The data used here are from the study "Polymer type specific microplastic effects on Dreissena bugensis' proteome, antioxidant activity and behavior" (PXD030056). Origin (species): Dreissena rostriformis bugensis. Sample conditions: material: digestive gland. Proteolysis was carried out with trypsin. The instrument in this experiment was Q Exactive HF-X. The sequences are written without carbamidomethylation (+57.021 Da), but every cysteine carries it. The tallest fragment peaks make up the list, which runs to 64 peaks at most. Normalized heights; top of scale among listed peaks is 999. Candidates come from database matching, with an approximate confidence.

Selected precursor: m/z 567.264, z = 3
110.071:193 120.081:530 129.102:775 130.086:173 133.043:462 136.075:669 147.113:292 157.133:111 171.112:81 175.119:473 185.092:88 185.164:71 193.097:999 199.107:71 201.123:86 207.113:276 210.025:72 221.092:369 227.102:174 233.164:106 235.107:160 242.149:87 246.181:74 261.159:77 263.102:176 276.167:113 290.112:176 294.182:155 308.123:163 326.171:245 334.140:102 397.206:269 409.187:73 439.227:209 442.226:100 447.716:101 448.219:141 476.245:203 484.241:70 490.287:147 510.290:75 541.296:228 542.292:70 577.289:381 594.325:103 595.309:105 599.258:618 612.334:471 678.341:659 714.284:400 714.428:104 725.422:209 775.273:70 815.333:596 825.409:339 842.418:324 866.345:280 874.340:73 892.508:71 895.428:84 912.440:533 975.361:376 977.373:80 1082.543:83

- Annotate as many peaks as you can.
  {"175.119": "y1 +R", "276.167": "y2 +T", "439.227": "y3 +Y", "599.258": "y4 +C", "714.284": "y5 +D", "815.333": "y6 +T", "975.361": "y7 +C", "442.226": "b4", "541.296": "b5 +V", "612.334": "b6 +A", "725.422": "b7 +L", "199.107": "b2-NH3", "594.325": "b6-H2O", "595.309": "b6-NH3", "326.171": "int(PEV)", "397.206": "int(PEVA)", "510.290": "int(PEVAL)", "133.043": "immonium C(cam)", "136.075": "immonium Y"}

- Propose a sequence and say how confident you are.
  KSPEVALCTDCYTR
Estimated confidence: 0.99
Probable co-eluting peptide: GYSFTTTAER/2 at m/z 566.76, with b2 221.092, b3 308.123, y4 476.245, y5 577.289, y6 678.341, y7 825.409, y8 912.440